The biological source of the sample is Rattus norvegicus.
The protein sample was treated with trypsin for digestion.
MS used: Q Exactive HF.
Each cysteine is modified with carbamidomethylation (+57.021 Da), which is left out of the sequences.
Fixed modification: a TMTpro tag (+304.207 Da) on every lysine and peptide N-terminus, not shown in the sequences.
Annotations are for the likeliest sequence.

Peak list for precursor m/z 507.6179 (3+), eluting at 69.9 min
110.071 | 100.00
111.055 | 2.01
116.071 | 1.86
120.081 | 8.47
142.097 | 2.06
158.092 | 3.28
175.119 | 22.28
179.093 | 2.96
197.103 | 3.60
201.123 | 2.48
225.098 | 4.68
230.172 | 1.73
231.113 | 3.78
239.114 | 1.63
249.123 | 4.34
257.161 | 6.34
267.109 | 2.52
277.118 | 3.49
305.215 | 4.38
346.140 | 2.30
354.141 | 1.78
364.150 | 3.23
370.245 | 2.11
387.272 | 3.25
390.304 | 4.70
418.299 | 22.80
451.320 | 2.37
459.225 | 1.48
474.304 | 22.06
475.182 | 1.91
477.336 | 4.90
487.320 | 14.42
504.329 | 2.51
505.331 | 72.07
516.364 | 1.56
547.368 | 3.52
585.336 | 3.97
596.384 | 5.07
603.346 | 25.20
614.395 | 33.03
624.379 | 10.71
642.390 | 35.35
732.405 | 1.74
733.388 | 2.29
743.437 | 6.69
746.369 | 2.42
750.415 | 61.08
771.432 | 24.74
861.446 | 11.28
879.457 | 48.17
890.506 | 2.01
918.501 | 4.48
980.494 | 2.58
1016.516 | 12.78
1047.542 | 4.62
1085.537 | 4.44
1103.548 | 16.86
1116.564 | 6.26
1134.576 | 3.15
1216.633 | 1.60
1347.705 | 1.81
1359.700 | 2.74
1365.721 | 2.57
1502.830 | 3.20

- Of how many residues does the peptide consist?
  Its length is 10 residues.

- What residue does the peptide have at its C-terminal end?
  Arginine (R).

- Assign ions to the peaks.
  imm. H = 110.07, b2 = 505.33, y6 = 750.42, y7 = 879.46, b3 = 642.39, a3 = 614.40, y5 = 603.35, b4 = 771.43, b1 = 418.30, y1 = 175.12, y4 = 474.30, y9 = 1103.55, b2-18 = 487.32, y8 = 1016.52, y7-18 = 861.45, b3-18 = 624.38, imm. F = 120.08, a4 = 743.44, y2-17 = 257.16, b7-18 = 1116.56, a2 = 477.34, a1 = 390.30, int SH = 225.10, b6 = 1047.54, b5 = 918.50, y9-18 = 1085.54, tag ion = 305.22, int EF-28 = 249.12, y5-18 = 585.34, int SH-28 = 197.10, int EF = 277.12, y1-17 = 158.09, y3 = 387.27, int FES = 364.15, b7 = 1134.58, int HE = 267.11, int SL = 201.12, int FES-18 = 346.14, y6-17 = 733.39, y3-17 = 370.25, a5 = 890.51, int SHE = 354.14, y6-18 = 732.41, int HE-28 = 239.11

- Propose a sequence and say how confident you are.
  LSHEFESLVR, 0.99

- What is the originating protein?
  Aromatic-L-amino-acid decarboxylase (Ddc, P14173), residues 384 to 393; it is shared, with other genes numbering 1.